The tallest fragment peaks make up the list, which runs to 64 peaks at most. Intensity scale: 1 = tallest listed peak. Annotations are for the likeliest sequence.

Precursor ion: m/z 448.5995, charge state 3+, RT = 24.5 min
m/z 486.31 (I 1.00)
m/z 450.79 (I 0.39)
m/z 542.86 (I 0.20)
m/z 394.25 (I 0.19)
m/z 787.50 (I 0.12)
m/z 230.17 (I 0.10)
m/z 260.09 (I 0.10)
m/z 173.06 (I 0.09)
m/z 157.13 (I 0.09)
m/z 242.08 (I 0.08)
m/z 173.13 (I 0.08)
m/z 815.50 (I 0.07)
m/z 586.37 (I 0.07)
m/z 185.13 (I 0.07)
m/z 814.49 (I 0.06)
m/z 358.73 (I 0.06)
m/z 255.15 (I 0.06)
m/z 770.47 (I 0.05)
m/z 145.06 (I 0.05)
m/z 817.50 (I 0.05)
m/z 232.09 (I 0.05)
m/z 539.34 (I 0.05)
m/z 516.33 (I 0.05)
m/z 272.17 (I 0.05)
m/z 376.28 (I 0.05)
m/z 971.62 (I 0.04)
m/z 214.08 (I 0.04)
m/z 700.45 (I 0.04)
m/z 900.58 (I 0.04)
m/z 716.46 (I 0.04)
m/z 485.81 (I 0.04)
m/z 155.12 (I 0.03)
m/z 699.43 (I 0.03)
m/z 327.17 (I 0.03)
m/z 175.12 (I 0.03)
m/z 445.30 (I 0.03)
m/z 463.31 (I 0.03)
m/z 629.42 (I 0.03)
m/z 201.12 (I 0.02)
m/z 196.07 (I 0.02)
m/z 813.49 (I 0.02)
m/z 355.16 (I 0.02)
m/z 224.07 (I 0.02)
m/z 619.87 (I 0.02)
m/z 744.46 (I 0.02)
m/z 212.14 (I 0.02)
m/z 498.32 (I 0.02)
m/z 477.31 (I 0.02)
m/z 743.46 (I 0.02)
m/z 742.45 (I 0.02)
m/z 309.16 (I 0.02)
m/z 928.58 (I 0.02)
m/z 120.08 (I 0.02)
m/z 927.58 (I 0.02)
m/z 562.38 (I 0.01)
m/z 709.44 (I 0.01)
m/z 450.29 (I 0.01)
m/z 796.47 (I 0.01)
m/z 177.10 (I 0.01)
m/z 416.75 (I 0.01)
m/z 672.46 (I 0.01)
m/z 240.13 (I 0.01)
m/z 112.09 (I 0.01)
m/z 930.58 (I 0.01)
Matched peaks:
175.12	y1 +R
272.17	y2 +P
716.46	y4 +SK(+229.16)
358.73	y4 2+
787.50	y5 +A
394.25	y5 2+
900.58	y6 +I
450.79	y6 2+
971.62	y7 +A
486.31	y7 2+
542.86	y8 2+ +I
586.37	y9 2+ +S
173.06	b2 +DG
260.09	b3 +S
255.15	y2-NH3
699.43	y4-NH3
770.47	y5-NH3
477.31	y7-H2O 2+
242.08	b3-H2O
355.16	b4-H2O
145.06	a2
232.09	a3
157.13	int(IA-CO)
173.13	int(SI-CO)
185.13	int(IA)
201.12	int(SI)
445.30	int(SK(+229.16))
498.32	int(ASK(+229.16)-H2O)
516.33	int(ASK(+229.16))
629.42	int(IASK(+229.16))
112.09	imm(R-NH3)
230.17	intact tag
Interpretation: DGSIAIASK(+229.16)PR (0.99)
PTMs: a TMT 6/10/11-plex tag on K9
Calculated mass: 1342.7772 Da
Share of listed intensity explained: 80%
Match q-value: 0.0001
Source protein: Succinyl-CoA:3-ketoacid-coenzyme A transferase (OXCT1, A0ABI7Z1F6)
Precursor neutral mass: 1342.777 Da
Order not fixed by the main ion series: D1-G2, S8-K9

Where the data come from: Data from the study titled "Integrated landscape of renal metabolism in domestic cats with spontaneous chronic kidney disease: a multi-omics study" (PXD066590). Origin (species): Felis catus. Digestion: trypsin. These spectra were measured on Orbitrap Fusion Lumos.